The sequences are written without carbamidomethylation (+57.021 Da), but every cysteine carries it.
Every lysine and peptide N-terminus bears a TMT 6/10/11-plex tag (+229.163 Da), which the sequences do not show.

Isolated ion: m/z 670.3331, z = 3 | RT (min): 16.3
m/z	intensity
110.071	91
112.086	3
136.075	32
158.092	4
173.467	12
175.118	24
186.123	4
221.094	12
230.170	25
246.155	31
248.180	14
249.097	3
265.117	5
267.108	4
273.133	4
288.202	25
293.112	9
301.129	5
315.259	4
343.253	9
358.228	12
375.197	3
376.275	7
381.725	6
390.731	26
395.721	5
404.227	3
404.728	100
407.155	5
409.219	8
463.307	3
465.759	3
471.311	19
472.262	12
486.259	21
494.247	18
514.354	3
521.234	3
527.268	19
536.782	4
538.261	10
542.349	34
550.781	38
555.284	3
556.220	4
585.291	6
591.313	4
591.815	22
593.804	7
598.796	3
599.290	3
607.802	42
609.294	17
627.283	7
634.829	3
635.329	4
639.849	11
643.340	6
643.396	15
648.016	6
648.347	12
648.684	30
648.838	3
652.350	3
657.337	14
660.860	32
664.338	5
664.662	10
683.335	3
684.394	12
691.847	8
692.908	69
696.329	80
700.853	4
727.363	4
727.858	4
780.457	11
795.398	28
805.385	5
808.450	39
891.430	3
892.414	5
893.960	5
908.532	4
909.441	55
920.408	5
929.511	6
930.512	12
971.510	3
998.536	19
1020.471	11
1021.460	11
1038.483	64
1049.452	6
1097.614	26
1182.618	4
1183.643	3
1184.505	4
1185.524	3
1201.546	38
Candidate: QLAEHYENVSAYEAR
Estimated probability: 0.99
Other possibilities: n/a
Elemental formula: C85[13C]4H134N23[15N]O29 | Bond coverage: 13 of 14 | Source protein: Cyclin dependent-like protein (CTHT_0002560, G0RZD3) | Protein positions: 153-167 | Measured neutral mass: 2007.977 Da | Order taken from the database: E4-H5
Annotated peaks: 110.071 = Imm-H | 112.086 = Imm-R-NH3 | 136.075 = Imm-Y | 158.092 = y1-NH3 | 175.118 = y1 | 230.170 = tag ion | 246.155 = y2 | 249.097 = internal EH-H2O | 265.117 = internal YE-CO | 267.108 = internal EH | 273.133 = internal HY-CO | 293.112 = internal YE | 301.129 = internal HY | 358.228 = b1 | 375.197 = y3 | 395.721 = b5-H2O(2+) | 404.728 = b5(2+) | 407.155 = internal YEN | 471.311 = b2 | 486.259 = b6(2+) | 514.354 = a3 | 521.234 = y4-NH3 | 538.261 = y4 | 542.349 = b3 | 550.781 = b7(2+) | 598.796 = b8-H2O(2+) | 599.290 = b8-NH3(2+) | 607.802 = b8(2+) | 609.294 = y5 | 657.337 = b9(2+) | 664.662 = parent-NH3(3+) | 691.847 = b10-H2O(2+) | 696.329 = y6 | 700.853 = b10(2+) | 727.363 = b11-H2O(2+) | 727.858 = b11-NH3(2+) | 780.457 = a5 | 795.398 = y7 | 808.450 = b5 | 891.430 = y8-H2O | 892.414 = y8-NH3 | 909.441 = y8 | 971.510 = b6 | 1020.471 = y9-H2O | 1021.460 = y9-NH3 | 1038.483 = y9 | 1201.546 = y10

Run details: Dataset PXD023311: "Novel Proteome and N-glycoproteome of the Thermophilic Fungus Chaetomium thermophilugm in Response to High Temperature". Species sampled: Thermochaetoides thermophila. Recorded for this sample: strain: CGMCC 3.17990; material: mycelium; medium: CCM medium; time: 3 days growth; temperature: 30, 50 and 55 °C mixed in one TMT set; fraction: 7. Protease used: trypsin. Run on Q Exactive Plus, fragmented with HCD.